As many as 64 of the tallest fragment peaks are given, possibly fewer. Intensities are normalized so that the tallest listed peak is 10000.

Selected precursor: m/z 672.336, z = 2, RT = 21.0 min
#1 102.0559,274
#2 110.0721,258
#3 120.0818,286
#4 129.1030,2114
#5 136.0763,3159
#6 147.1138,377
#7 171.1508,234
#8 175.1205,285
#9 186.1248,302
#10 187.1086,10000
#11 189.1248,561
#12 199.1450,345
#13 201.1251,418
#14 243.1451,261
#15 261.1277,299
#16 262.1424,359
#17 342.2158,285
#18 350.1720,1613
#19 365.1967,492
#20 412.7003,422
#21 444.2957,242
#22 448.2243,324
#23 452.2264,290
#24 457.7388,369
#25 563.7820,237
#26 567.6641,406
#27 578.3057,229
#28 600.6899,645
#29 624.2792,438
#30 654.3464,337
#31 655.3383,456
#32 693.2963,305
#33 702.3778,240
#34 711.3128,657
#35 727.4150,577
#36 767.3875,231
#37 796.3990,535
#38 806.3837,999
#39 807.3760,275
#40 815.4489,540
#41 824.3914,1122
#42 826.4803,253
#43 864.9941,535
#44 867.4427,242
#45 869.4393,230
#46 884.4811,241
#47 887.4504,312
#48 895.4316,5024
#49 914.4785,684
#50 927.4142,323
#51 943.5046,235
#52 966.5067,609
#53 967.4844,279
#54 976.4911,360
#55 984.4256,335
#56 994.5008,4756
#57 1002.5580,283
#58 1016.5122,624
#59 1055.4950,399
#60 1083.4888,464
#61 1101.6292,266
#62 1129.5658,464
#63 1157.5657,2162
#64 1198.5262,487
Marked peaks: 187.1086 y2 +PA | 350.1720 y3 +Y | 365.1967 b4 | 452.2264 b5 +S | 624.2792 b7 +GD | 711.3128 b8 +S | 824.3914 b9 +I | 412.7003 b9(2+) | 895.4316 b10 +A | 448.2243 b10(2+) | 994.5008 b11 +V | 1157.5657 b12 +Y | 702.3778 y7-H2O | 693.2963 b8-H2O | 806.3837 b9-H2O | 976.4911 b11-H2O | 796.3990 a9 | 867.4427 a10 | 966.5067 a11 | 1129.5658 a12 | 201.1251 SI internal | 110.0721 H immonium | 136.0763 Y immonium
Possible peptides:
1. AGVHSGDSIAVYPA [very strong, 99%]
Mods: none; Molecular formula: C59H90N16O20; Matched intensity: 68%; Cleavage: one end was not made by the enzyme; Order not fixed by the main ion series: A1-H4, G6-D7, P13-A14

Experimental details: Origin (species): Desulfofundulus sp. TPOSR. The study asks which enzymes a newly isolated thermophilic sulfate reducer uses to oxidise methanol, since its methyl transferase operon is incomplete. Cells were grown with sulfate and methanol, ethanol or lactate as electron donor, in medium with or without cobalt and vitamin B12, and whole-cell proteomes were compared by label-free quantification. Recorded for this sample: strain: TPOSR (DSM 110707); genome: GCF_011393055.1; material: cells; time: mid-exponential phase. Digestion was done with trypsin. MS/MS on Orbitrap Exploris 480, fragmentation by HCD.